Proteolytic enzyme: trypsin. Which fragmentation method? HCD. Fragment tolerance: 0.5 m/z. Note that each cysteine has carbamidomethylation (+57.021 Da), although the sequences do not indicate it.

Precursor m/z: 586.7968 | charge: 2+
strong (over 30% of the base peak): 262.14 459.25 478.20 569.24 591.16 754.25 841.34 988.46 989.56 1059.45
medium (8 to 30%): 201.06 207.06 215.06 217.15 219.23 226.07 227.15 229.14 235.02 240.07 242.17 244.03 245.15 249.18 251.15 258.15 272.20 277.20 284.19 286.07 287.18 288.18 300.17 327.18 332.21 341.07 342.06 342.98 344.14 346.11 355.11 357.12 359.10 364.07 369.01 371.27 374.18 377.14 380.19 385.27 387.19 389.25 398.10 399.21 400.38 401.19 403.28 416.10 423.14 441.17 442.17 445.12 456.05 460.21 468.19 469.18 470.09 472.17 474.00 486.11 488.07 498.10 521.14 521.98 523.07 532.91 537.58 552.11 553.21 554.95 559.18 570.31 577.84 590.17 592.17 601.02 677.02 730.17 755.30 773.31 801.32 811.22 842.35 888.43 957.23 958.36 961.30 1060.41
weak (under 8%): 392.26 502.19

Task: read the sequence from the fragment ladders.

A neutral mass of 1171.579 Da follows from the precursor at m/z 586.7968 with charge 2+.

y series, C-terminal residue first, counted from water plus a proton (19.018):
y2 262.14: +243.12 = possibly D + K/Q, or E + N, or G + W, or R + S (order not shown)
y3 377.14: +115.00 = D
y4 478.20: +101.06 = T
y5 591.16: +112.96 = L/I
y6 754.25: +163.09 = Y
y7 841.34: +87.09 = S
y8 988.46: +147.12 = F
y9 1059.45: +70.99 = A
What is left from the last y ion to MH+: 113.14 = L/I

Together the steps give LAFSYLTD<gap 243.12>, with each open stretch written as its mass. Mass does not tell L from I, so L stands for either.

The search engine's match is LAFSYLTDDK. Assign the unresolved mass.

Gap 243.12 -> DK (243.122)
The peptide's calculated mass is 1171.576 Da.

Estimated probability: 0.99
Annotation:
mz,ion
988.46,y8
841.34,y7
591.16,y5
478.20,y4
754.25,y6
989.56,y8 iso1
1059.45,y9
262.14,y2
377.14,y3
842.35,y7 iso1
1060.41,y9 iso1
401.19,b4-H2O
332.21,b3
755.30,y6 iso1
359.10,y3-H2O
592.17,y5 iso1
577.84,precursor-H2O++